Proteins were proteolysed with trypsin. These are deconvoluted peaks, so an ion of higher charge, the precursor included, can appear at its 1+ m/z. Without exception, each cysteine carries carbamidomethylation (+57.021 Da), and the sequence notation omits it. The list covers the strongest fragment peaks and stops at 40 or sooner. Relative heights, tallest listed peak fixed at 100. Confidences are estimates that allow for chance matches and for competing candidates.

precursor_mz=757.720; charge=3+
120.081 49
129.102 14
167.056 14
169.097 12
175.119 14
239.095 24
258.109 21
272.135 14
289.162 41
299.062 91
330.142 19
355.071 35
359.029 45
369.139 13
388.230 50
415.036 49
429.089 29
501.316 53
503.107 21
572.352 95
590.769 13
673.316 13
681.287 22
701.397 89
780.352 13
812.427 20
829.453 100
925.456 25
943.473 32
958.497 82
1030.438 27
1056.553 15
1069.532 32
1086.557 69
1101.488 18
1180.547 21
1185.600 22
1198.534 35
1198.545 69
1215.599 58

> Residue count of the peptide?
19 residues.

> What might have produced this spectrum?
EKVELENTLEQEQEALVNR, 0.98

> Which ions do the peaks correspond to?
175.12: y(1)
258.11: int EQ
272.14: y(2)-NH3
289.16: y(2)
388.23: y(3)
501.32: y(4)
572.35: y(5)
701.40: y(6)
812.43: y(7)-NH3
829.45: y(7)
925.46: b(8)-H2O
943.47: b(8)
958.50: y(8)
1056.55: b(9)
1069.53: y(9)-NH3
1086.56: y(9)
1185.60: b(10)
1215.60: y(10)

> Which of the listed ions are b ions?
b8, b9 and b10.

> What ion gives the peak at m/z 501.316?
The ion y(4) gives the peak at m/z 501.316; it corresponds to the last 4 residues (LVNR), charge 1+.

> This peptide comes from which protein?
Coiled-coil domain-containing protein 6 isoform X1 (LOC118282320, A0A2H1V6X2, Spodoptera frugiperda), residues 179 to 197; the same sequence is also encoded elsewhere (other genes: 1).

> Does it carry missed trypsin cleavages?
Missed cleavages: 1; C-terminal to K2.